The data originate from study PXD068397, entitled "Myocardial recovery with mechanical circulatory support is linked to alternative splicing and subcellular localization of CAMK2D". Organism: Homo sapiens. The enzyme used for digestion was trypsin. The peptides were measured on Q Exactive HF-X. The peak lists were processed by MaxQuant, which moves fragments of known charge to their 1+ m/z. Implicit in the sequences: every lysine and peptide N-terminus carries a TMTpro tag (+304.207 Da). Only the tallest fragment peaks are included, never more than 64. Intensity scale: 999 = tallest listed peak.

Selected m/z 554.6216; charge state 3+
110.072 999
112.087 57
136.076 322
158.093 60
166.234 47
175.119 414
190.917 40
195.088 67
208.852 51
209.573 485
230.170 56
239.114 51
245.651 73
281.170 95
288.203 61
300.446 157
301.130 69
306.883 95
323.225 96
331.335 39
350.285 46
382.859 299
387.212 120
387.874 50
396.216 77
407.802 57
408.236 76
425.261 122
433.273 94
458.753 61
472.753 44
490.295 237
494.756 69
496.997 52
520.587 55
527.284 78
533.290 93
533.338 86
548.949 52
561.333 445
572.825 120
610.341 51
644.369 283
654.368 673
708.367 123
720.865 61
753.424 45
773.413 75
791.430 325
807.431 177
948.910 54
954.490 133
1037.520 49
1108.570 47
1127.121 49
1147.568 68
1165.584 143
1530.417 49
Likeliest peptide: QGAM[Oxidation]YHTQHLR
Posterior probability: 0.99
Modified residues: oxidation on M4 | Precursor error: +0.1 ppm | Matched intensity: 67% | Cleavages seen: 9 of 10 | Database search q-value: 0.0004 | Neutral mass: 1660.843 Da
Interpreted peaks: [(110.072, "Imm-H"), (112.087, "Imm-R-NH3"), (136.076, "Imm-Y"), (158.093, "y1-NH3+"), (175.119, "y1+"), (239.114, "int. HT"), (288.203, "y2+"), (301.130, "int. YH"), (387.212, "y6-H2O++"), (396.216, "y6++"), (408.236, "y3-NH3+"), (425.261, "y3+"), (433.273, "b1+"), (490.295, "b2+"), (533.290, "parent-CH4SO+++"), (533.338, "a3+"), (548.949, "parent-NH3+++"), (561.333, "b3+"), (644.369, "b4-CH4SO+"), (654.368, "y5+"), (708.367, "b4+"), (773.413, "y6-H2O+"), (791.430, "y6+"), (807.431, "b5-CH4SO+"), (954.490, "y7+"), (1108.570, "y9-CH4SO+"), (1165.584, "y10-CH4SO+")]